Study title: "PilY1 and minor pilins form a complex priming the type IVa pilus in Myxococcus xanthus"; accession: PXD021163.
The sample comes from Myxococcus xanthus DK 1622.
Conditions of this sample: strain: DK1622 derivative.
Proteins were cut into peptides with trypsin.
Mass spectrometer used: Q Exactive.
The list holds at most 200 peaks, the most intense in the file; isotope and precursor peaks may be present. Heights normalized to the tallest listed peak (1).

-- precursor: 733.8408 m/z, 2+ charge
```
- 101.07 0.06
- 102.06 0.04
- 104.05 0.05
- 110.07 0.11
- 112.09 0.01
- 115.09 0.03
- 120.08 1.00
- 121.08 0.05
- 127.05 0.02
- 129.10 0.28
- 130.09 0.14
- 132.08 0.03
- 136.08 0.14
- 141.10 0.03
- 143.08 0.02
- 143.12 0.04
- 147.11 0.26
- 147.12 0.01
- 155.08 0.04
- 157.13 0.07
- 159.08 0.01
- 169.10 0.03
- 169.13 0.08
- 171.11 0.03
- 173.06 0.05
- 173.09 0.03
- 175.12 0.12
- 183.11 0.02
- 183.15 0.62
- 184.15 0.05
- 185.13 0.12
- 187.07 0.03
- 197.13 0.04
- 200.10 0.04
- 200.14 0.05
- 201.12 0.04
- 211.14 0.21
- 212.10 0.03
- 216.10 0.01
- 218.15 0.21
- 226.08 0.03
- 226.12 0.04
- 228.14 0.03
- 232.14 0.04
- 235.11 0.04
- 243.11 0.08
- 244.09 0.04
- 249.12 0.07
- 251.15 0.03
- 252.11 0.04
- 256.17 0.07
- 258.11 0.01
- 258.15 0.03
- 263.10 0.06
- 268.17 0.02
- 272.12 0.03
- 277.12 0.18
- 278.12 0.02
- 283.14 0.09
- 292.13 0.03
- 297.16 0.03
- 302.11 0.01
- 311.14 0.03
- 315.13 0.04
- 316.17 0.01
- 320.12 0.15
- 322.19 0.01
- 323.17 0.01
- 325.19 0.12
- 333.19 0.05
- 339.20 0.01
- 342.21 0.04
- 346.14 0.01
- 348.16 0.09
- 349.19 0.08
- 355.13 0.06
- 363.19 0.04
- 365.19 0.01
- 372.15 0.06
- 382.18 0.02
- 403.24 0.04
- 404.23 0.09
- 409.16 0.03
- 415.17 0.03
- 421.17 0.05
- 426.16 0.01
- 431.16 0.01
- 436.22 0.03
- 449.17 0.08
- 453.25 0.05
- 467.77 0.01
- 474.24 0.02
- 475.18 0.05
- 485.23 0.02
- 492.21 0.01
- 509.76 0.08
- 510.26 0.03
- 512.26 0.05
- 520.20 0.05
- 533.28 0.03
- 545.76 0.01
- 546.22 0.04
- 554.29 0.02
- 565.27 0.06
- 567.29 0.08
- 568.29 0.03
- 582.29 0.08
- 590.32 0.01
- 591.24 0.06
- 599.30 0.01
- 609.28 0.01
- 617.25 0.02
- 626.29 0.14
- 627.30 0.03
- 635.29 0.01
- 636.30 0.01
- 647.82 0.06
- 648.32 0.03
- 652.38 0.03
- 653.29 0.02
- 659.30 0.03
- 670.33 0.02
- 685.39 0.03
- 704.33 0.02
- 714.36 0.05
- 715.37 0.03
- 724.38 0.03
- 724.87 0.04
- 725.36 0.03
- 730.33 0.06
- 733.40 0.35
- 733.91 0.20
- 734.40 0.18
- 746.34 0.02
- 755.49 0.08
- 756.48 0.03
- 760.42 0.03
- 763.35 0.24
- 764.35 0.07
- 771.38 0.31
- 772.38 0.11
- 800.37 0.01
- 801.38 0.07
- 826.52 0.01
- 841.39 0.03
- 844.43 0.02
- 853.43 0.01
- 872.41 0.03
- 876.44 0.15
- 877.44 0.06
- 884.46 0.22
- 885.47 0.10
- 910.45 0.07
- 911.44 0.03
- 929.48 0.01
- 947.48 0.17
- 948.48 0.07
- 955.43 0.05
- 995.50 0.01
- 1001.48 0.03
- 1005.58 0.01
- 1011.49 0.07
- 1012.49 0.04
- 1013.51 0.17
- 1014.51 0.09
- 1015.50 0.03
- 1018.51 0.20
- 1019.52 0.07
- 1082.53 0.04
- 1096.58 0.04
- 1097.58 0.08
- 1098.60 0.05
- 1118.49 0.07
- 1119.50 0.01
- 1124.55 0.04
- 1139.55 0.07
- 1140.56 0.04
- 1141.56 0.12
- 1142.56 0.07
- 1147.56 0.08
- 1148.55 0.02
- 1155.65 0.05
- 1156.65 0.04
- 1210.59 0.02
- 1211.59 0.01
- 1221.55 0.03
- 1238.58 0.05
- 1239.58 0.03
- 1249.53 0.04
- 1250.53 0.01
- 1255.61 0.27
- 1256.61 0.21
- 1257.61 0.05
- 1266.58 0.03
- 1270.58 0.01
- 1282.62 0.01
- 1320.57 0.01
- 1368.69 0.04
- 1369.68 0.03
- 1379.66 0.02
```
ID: GDFEAALHNYMAK, probability 99%
Modified residues: none | Monoisotopic mass: 1465.6660 Da | Precursor error: +0.7 ppm | Explained intensity: 39% | Bond coverage: 11 of 12 | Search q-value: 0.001 | Protein match: tRNA pseudouridine synthase D (truD, Q1D5D5) | Position in protein: 161-173 | Taxon: Myxococcus xanthus | Precursor neutral mass: 1465.667 Da | Residues whose order the peaks leave open: G1-D2
Explained peaks: 120.08: imm F; 129.10: y1-H2O+; 147.11: y1+; 763.35: y6+; 218.15: y2+; 1018.51: y9+; 947.48: y8+; 320.12: b3+; 876.44: y7+; 130.09: y1-NH3+; 136.08: imm Y; 626.29: y5+; 110.07: imm H; 348.16: int. FEA; 509.76: y9++; 349.19: y3+; 449.17: b4+; 1147.56: y10+; 256.17: int. AAL; 1019.52: y9+ isotope; 948.48: y8+ isotope; 1118.49: b10+; 764.35: y6+ isotope; 877.44: y7+ isotope; 647.82: y11++; 591.24: b6+; 565.27: y10-H2O++; 121.08: imm F isotope; 512.26: y4+; 104.05: imm M; 520.20: b5+; 173.06: b2+; 955.43: b9+; 421.17: a4+; 200.14: y2-H2O+; 201.12: y2-NH3+; 1249.53: b11+; 102.06: imm E; 510.26: y9++ isotope; 627.30: y5+ isotope; 415.17: int. HNY; 648.32: y11++ isotope; 1001.48: y9-NH3+; 292.13: a3+; 272.12: int. EAA; 409.16: int. NYM; 382.18: y6++; 1148.55: y10+ isotope; 704.33: b7+; 474.24: y8++; 1250.53: b11+ isotope; 431.16: b4-H2O+; 365.19: int. LHN; 1320.57: b12+; 322.19: int. ALH; 1119.50: b10+ isotope; 302.11: b3-H2O+; 492.21: a5+